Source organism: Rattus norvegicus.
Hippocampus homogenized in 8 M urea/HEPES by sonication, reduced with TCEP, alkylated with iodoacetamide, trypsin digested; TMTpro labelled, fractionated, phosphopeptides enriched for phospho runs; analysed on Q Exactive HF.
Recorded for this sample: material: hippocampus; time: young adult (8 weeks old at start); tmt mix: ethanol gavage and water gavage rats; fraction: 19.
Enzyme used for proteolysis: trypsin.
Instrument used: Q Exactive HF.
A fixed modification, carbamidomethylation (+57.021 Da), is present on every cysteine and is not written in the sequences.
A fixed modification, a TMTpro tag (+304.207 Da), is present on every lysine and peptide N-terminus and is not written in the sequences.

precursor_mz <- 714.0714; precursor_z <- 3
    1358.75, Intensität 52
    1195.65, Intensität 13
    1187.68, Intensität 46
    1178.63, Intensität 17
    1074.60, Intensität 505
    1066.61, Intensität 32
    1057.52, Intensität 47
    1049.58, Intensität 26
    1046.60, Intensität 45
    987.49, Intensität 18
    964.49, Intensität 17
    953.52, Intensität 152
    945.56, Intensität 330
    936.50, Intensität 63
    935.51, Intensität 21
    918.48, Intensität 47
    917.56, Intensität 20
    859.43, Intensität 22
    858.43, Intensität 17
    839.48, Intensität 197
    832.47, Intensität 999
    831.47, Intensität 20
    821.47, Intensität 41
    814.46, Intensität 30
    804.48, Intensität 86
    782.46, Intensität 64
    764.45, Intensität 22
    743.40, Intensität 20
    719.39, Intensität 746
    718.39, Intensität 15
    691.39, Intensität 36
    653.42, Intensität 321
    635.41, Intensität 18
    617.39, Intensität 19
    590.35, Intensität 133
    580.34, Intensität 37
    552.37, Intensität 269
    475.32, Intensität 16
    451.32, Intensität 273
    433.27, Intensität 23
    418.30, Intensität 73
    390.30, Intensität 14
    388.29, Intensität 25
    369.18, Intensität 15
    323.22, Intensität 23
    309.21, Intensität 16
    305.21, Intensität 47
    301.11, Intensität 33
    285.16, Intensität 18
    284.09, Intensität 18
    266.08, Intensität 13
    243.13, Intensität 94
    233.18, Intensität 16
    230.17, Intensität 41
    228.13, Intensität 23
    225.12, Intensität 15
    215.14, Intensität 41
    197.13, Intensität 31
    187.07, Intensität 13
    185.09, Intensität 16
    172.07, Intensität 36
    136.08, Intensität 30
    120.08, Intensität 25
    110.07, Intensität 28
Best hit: IGDEILEINGETTK
ID confidence: near certain
Chemical formula: C81[13C]14H160N18[15N]4O32
Theoretical neutral mass: 2139.1920 Da
Precursor mass error: +0.2 ppm
Share of listed intensity explained: 89%
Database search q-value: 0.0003
What each peak is: 172.07 is NG internal, 187.07 is GE internal, 215.14 is EI-CO internal, 225.12 is EI-H2O internal, 228.13 is IN internal, 243.13 is EI internal, 285.16 is ING internal, 301.11 is NGE internal, 305.21 is tag ion, 390.30 is a1, 418.30 is b1, 451.32 is y1, 475.32 is b2, 552.37 is y2, 590.35 is b3, 635.41 is y3-H2O, 653.42 is y3, 691.39 is a4, 719.39 is b4, 764.45 is y4-H2O, 782.46 is y4, 804.48 is a5, 814.46 is b5-H2O, 821.47 is y5-H2O, 832.47 is b5, 839.48 is y5, 917.56 is a6, 935.51 is y6-H2O, 936.50 is y6-NH3, 945.56 is b6, 953.52 is y6, 1046.60 is a7, 1049.58 is y7-NH3, 1066.61 is y7, 1074.60 is b7, 1178.63 is y8-NH3, 1187.68 is b8, 1195.65 is y8, 1358.75 is b10